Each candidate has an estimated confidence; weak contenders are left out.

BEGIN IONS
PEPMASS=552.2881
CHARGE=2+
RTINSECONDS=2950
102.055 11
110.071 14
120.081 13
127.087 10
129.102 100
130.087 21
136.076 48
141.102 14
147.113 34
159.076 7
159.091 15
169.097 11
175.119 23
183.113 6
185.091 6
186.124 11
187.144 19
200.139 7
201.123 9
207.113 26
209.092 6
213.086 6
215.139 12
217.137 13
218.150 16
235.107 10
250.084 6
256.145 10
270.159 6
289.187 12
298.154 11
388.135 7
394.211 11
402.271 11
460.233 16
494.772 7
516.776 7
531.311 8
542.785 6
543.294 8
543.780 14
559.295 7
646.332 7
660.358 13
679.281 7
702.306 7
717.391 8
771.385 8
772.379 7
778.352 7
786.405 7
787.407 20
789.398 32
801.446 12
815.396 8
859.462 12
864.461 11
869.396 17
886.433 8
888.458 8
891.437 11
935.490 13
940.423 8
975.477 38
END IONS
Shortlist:
  KWEEELAAK (near certain)
PTMs: none
Elemental formula: C50H78N12O16
Explained intensity: 47%
Bond coverage: 8 of 8
Source protein: Arginine kinase (DPMN_045310, A0A9D4I1A3)
Residues whose order the peaks leave open: none
Marked peaks:
  129.102 y1-H2O
  975.477 y8
  147.113 y1
  789.398 y7
  130.087 y1-NH3
  869.396 b7-NH3
  218.150 y2
  159.091 immonium W
  543.780 precursor-NH3²⁺
  660.358 y6
  289.187 y3
  298.154 b2-NH3
  102.055 immonium E
  402.271 y4
  201.123 y2-NH3
  771.385 y7-H2O
  531.311 y5
  815.396 b6
  886.433 b7
  772.379 y7-NH3
  200.139 y2-H2O
  702.306 b5
  388.135 internal EEE

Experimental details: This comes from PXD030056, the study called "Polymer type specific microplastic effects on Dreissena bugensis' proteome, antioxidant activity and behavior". The sample analysed here came from Dreissena rostriformis bugensis. Quagga mussels (Dreissena bugensis) were exposed for nine days to microplastic particles of polyamide, polyethylene terephthalate, polystyrene or polylactic acid, or to ground mussel shell as a natural particle control. Behaviour, antioxidant enzyme activity and the digestive gland proteome were compared between exposure groups. Conditions of this sample: material: digestive gland. Proteins were digested with trypsin. Data acquired on Q Exactive HF-X.